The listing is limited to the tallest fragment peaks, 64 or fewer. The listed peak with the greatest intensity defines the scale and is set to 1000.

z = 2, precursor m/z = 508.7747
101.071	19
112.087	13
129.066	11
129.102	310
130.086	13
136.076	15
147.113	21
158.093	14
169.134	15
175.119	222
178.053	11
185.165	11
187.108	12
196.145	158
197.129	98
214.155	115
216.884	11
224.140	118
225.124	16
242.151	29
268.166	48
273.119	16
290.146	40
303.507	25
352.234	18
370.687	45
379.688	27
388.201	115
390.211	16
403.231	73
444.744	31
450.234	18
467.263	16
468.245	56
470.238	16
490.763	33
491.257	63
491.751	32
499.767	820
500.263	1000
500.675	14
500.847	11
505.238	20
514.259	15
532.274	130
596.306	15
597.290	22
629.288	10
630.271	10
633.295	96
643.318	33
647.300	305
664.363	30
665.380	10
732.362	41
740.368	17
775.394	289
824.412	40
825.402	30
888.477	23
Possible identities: {"QLKDEIDR": "very high"}
Intensity explained: 74% | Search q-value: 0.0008 | Measured neutral mass: 1015.535 Da | Stretches of unproven order: none
Identified fragments: 101.071 is a1 | 112.087 is imm R-NH3 | 158.093 is y1-NH3 | 175.119 is y1 | 214.155 is a2 | 224.140 is b2-H2O | 225.124 is b2-NH3 | 242.151 is b2 | 273.119 is y2-NH3 | 290.146 is y2 | 352.234 is b3-H2O | 379.688 is y6-NH3^2 | 388.201 is y6^2 | 403.231 is y3 | 444.744 is y7^2 | 467.263 is b4-H2O | 468.245 is b4-NH3 | 499.767 is precursor-H2O^2 | 500.263 is precursor-NH3^2 | 514.259 is y4-H2O | 532.274 is y4 | 596.306 is b5-H2O | 597.290 is b5-NH3 | 629.288 is y5-H2O | 630.271 is y5-NH3 | 647.300 is y5 | 775.394 is y6 | 824.412 is b7-H2O | 825.402 is b7-NH3 | 888.477 is y7

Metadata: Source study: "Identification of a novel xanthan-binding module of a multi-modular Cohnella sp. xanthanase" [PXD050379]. The sample is from Cohnella sp. A xanthan-degrading Cohnella sp. isolate from spoiled food thickener was grown on LB, glucose mineral medium or xanthan mineral medium. Culture supernatant secretomes (three biological replicates per medium) were compared by label-free proteomics to find xanthan-induced enzymes, leading to the xanthanase CspXan9 and its novel CBM66 xanthan-binding module. Conditions of this sample: strain: 56 VKM B-36720; genome: JAZDQE000000000; material: culture supernatant (secretome); extract: in-gel tryptic digest. Digestion: trypsin. Mass spectrometer: Q Exactive HF. Fragmentation method: HCD.